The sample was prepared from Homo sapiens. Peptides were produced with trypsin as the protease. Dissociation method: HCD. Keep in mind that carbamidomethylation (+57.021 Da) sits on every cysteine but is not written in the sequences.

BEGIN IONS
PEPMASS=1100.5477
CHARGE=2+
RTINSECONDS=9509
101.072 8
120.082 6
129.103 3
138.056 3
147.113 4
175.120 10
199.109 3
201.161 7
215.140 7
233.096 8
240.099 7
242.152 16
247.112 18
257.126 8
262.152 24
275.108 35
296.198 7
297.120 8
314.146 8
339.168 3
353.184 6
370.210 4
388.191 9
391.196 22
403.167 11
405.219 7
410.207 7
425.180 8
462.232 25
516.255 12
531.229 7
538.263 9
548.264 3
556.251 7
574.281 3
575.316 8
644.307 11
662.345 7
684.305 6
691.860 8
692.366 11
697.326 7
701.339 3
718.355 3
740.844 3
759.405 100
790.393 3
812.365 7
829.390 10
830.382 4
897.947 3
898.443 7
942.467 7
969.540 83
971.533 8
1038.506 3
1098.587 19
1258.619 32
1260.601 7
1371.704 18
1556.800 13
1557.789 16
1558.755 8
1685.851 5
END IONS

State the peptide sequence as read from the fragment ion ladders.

The precursor ion (m/z 1100.5477, charge 2+) has a neutral mass of 2199.081 Da.

y ladder from the C-terminus, baseline water + proton = 19.018:
y1 175.120: +156.102 = R
y2 262.152: +87.032 = S
y3 391.196: +129.044 = E
y4 462.232: +71.036 = A
y5 575.316: +113.084 = L/I
y6 662.345: +87.029 = S
y7 759.405: +97.060 = P
y9 969.540: +210.135 = a gap, perhaps L/I + P
y10 1098.587: +129.047 = E
y11 1258.619: +160.032 = C(+57.02)
y12 1371.704: +113.085 = L/I
y14 1556.800: +185.096 = a gap, perhaps A + N, or G + Q
Whole peptide (MH+) minus the last y ion: 643.29 = an unresolved gap

The b ions, taken from the N-terminus, build up from a proton (1.007):
b(n) 516.255: +515.248 = an unresolved gap
b(n) 644.307: +128.052 = Q
b(n) 701.339: +57.032 = G
b(n) 829.390: +128.051 = Q
b(n) 942.467: +113.077 = L/I

So far the sequence reads [gap 515.248]QGQLCE[gap 210.135]PSLAESR, with masses in place of the unread parts. L = Leu or Ile.

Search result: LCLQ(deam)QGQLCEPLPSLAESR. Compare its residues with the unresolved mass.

The gap of 515.248 is LC(cam)LQ(deam), calculated 515.241.
The gap of 210.135 is PL, calculated 210.137.
The peptide's calculated mass is 2199.066 Da.

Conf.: 85%
Other candidates: LCLQQ(deam)GQLCEPLPSLAESR 15%
Identified fragments (top candidate): 101.072 [immonium Q], 175.120 [y1], 242.152 [QL internal], 262.152 [y2], 314.146 [QGQ internal], 391.196 [y3], 403.167 [CLQ(deam) internal], 462.232 [y4], 516.255 [b4], 531.229 [CLQ(deam)Q internal], 575.316 [y5], 644.307 [b5], 662.345 [y6], 684.305 [b6-NH3], 701.339 [b6], 759.405 [y7], 812.365 [b7-NH3], 829.390 [b7], 898.443 [y16-H2O 2+], 942.467 [b8], 969.540 [y9], 1098.587 [y10], 1258.619 [y11], 1371.704 [y12], 1556.800 [y14]